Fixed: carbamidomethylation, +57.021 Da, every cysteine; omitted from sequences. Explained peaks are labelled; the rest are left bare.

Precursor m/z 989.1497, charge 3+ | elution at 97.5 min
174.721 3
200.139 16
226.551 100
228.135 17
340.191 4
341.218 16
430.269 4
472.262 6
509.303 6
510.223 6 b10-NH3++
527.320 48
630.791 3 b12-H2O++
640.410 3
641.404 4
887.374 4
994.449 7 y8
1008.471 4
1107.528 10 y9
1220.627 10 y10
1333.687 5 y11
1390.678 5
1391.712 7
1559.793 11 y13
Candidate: QHTEGGHFAALEQPELLLDDVEDFVR
Confidence: 60%
Other contenders: something else (confidence 40%)
Precursor neutral mass: 2964.427 Da

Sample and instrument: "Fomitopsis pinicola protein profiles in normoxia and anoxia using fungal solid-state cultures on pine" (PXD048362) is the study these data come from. The sample is from Fomitopsis pinicola. The proteins had been digested by trypsin. Tandem mass spectra were obtained on Orbitrap Exploris 480.